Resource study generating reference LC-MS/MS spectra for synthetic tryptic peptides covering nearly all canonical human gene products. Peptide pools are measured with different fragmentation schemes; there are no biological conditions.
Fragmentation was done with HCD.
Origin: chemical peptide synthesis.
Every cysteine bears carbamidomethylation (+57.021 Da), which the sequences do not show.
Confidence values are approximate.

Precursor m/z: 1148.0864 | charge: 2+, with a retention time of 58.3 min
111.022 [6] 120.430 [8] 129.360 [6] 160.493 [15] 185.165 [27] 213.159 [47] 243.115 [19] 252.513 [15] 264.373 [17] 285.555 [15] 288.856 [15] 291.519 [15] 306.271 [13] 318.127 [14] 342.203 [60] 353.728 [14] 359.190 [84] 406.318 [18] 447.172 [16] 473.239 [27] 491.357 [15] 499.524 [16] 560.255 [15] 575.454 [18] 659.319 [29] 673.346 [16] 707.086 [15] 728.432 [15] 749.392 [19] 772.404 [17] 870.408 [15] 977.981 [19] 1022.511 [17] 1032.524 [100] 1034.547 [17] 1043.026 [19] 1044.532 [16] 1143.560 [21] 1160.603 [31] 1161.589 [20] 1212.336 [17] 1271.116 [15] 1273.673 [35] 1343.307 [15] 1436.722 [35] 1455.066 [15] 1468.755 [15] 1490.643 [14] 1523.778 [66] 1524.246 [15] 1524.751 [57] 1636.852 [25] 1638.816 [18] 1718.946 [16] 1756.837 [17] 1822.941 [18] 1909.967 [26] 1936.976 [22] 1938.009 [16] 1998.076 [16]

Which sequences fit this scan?
VLEMWLSYLQPWRYAPDK
Confidence: 99%

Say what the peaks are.
359.19 = y3, 749.39 = y6, 1032.52 = y8, 1160.60 = y9, 1273.67 = y10, 1436.72 = y11, 1523.78 = y12, 1636.85 = y13, 1822.94 = y14, 213.16 = b2, 342.20 = b3, 473.24 = b4, 659.32 = b5, 772.40 = b6, 1022.51 = b8, 1936.98 = b15, 1143.56 = y9-NH3, 185.17 = a2, 318.13 = internal MW, 447.17 = internal EMW, 560.26 = internal LEMW